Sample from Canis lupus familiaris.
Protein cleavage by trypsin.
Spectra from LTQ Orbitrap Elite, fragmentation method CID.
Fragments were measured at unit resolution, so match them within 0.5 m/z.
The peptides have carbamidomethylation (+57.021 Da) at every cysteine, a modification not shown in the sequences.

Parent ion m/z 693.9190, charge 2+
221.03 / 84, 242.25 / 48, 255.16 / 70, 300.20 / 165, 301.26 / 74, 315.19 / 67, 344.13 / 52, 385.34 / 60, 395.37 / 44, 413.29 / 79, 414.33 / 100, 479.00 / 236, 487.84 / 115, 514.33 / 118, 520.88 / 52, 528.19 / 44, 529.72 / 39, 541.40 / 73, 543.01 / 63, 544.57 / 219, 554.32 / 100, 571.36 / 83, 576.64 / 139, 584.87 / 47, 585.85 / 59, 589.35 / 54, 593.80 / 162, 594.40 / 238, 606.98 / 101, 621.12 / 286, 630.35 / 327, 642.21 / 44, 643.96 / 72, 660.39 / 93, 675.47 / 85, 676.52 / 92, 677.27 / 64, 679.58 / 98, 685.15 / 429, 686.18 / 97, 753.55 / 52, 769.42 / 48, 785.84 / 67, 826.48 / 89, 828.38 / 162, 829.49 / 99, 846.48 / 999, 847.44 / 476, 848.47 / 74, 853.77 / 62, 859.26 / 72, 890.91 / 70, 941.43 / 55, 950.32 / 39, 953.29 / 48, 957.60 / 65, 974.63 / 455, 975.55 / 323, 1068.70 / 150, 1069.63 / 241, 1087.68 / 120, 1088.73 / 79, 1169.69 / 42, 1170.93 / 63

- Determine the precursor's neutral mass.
  1385.823 Da, the result of (m/z minus 1.00728) times 2.

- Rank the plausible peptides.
  * TVVIKGEVNKTAK: firm

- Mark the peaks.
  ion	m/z
b3	300.20
a4	385.34
b4	413.29
y9-H2O++	479.00
y9++	487.84
b5	541.40
y10++	544.57
y11++	593.80
b12++	621.12
y6	660.39
precursor-H2O++	685.15
b8	826.48
y8	846.48
y8 13C	847.44
y9-NH3	957.60
y9	974.63
y9 13C	975.55
b10	1068.70
y10-H2O	1069.63
y10	1087.68
y10 13C	1088.73

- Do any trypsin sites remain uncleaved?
  missed=2; after K5 and K10.

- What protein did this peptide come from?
  Galectin (A0A8C0PTM7), residues 304 to 316; the same sequence is also encoded elsewhere (other genes: 10).

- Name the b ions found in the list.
  b3, b4, b5, b8, b10 and b12.

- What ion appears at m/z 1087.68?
  The peak at m/z 1087.68 is assigned to y10, which represents the last 10 residues (IKGEVNKTAK), charge 1+.